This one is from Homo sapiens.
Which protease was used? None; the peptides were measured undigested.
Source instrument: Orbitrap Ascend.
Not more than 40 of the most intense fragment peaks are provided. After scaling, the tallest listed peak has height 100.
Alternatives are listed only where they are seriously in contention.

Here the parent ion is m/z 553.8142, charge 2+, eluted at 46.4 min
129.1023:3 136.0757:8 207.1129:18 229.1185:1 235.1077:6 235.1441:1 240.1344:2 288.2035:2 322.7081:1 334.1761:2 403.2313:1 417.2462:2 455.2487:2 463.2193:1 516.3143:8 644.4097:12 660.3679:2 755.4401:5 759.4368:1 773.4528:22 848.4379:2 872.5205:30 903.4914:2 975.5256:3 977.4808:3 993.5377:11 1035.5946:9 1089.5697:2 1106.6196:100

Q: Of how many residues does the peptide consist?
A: Number of residues: 9.

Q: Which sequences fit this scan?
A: AYVEKVERL
Confidence: near certain, 99%

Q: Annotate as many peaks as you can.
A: 288.20 y2 | 417.25 y3 | 516.31 y4 | 644.41 y5 | 322.71 y5(2+) | 773.45 y6 | 872.52 y7 | 235.11 b2 | 334.18 b3 | 463.22 b4 | 975.53 b8 | 755.44 y6-H2O | 207.11 a2 | 1106.62 prec | 229.12 int VE | 136.08 Imm-Y

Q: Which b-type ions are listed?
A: b2, b3, b4 and b8.

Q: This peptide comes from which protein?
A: Angiomotin-like protein 2 (AMOTL2, Q9Y2J4), residues 481 to 489.